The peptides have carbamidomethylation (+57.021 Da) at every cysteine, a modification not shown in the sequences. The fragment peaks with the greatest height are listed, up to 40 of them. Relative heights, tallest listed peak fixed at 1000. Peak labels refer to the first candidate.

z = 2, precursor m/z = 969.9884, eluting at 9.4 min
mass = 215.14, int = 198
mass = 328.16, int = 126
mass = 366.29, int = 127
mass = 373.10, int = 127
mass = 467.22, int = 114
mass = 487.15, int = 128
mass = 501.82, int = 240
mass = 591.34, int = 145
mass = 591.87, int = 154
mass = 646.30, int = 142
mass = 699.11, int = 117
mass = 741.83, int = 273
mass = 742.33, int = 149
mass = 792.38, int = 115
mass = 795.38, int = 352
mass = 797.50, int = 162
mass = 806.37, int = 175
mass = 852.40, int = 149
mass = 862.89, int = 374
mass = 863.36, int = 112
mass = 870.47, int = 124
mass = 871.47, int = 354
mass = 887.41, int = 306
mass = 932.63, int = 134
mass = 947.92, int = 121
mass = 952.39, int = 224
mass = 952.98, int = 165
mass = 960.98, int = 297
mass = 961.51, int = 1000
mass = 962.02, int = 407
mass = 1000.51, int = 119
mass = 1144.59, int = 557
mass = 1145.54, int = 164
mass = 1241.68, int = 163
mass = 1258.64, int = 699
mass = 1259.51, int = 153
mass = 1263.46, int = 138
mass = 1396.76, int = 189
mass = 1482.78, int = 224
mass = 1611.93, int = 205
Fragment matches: y3+ +PTR 373.10, y4+ +N 487.15, y8+ 887.41, y9+ +I 1000.51, y11+ +GS 1144.59, y12+ +N 1258.64, y14+ +SH 1482.78, y14++ 741.83, y15+ +E 1611.93, y15++ 806.37, y16++ +I 862.89, b2+ +TI 215.14, b3+ +I 328.16, b7+ 795.38, b8+ +G 852.40, y8-NH3+ 870.47, y12-NH3+ 1241.68, y15-H2O++ 797.50, precursor-H2O++ 960.98, y11+ 13C 1145.54, y12+ 13C 1259.51
What it could be:
1. TIIESHNGSITANNNPTR | 99%
PTMs: none
Molecular formula: C79H131N27O30
Matched intensity: 55%
Cleavages seen: 10 of 17
From protein: Histidine kinase (Nmar_1440, A9A3S4)
Residues: 400-417
Species: Nitrosopumilus maritimus
Neutral mass: 1937.962 Da
Residues whose order the peaks leave open: T1-I2, S5-H6, T11-N14, P16-R18

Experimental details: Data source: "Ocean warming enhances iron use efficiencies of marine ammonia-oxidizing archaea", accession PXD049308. Source organism: Nitrosopumilus maritimus SCM1. Experimental condition: strain: SCM1; material: whole cells; medium: trace metal clean medium with 1 mM ammonia. Digest: trypsin. The mass spectrometer was Orbitrap Fusion. Low-resolution MS/MS; allow 0.5 m/z on fragment masses.